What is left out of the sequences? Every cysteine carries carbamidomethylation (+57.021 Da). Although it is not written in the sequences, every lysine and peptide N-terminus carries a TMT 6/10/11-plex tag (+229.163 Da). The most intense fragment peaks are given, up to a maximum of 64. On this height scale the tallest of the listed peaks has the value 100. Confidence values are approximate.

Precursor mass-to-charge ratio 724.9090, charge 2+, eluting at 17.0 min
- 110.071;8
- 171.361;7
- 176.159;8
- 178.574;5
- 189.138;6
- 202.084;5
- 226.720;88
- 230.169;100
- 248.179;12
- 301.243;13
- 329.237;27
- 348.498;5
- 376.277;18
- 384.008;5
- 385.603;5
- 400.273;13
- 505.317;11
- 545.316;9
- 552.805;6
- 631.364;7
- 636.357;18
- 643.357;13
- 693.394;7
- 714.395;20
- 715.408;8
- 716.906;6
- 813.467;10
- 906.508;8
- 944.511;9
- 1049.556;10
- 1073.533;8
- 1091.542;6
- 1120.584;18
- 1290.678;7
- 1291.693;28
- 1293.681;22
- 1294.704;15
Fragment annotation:
- y1, 376.277
- y2, 505.317
- y3, 636.357
- y8, 1049.556
- y9, 1120.584
- b1, 329.237
- b2, 400.273
- b5, 643.357
- b6, 714.395
- b7, 813.467
- b8, 944.511
- b9, 1073.533
- a1, 301.243
- whole tag, 230.169
- b6+i, 715.408
Putative IDs: {"VAGGEAVMEK": "99%"}
Formula: C57[13C]8H111N13[15N]2O19S
Precursor mass error: -5.2 ppm
Share of listed intensity explained: 52%
Neutral mass: 1447.803 Da

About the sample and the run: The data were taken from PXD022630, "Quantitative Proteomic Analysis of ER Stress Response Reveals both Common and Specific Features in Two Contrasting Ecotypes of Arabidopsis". Sample species: Arabidopsis thaliana. Sample details: material: whole seedlings. Digestion enzyme: trypsin. The spectra come from Q Exactive, and fragmentation was by HCD.